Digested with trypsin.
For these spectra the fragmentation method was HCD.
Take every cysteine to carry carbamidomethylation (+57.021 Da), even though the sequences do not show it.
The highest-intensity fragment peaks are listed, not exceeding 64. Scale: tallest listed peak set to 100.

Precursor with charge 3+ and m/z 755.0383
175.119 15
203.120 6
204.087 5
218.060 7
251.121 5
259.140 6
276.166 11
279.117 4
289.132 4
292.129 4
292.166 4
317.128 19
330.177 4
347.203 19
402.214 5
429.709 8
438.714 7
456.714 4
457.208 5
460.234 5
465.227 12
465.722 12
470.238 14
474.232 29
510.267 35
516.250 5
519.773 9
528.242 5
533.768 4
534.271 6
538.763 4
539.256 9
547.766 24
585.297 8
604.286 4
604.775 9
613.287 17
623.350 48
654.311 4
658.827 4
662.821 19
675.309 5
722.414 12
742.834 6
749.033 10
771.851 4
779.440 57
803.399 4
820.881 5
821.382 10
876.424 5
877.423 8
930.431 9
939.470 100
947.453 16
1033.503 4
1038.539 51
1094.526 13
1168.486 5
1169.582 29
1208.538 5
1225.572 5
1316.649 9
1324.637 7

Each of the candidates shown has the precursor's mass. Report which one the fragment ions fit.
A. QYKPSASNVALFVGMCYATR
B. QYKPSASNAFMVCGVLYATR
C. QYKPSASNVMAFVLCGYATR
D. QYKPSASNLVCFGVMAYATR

QYKPSASNAFMVCGVLYATR, option B.

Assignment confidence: confident, 99%
Peak assignments:
175.119	y1
218.060	int. CG
251.121	int. FM-CO
259.140	b4 2+
276.166	y2
279.117	int. FM
292.129	b2
292.166	int. YK
317.128	int. VCG
330.177	y3-NH3
347.203	y3
402.214	b3-H2O
429.709	b8-H2O 2+
438.714	b8 2+
465.227	b9-H2O 2+
465.722	b9-NH3 2+
470.238	y8 2+
474.232	b9 2+
510.267	y4
519.773	y9 2+
528.242	int. PSASNA
538.763	b10-H2O 2+
539.256	b10-NH3 2+
547.766	b10 2+
585.297	y10 2+
604.286	b11-H2O 2+
604.775	b11-NH3 2+
613.287	b11 2+
623.350	y5
654.311	b12-NH3 2+
658.827	y11 2+
662.821	b12 2+
722.414	y6
742.834	b13 2+
749.033	precursor-H2O 3+
779.440	y7
820.881	b15 2+
821.382	b15 2+ M+1
876.424	b8
877.423	b16 2+
930.431	b9-NH3
939.470	y8
947.453	b9
1038.539	y9
1094.526	b10
1169.582	y10
1208.538	b11-NH3
1225.572	b11
1316.649	y11
1324.637	b12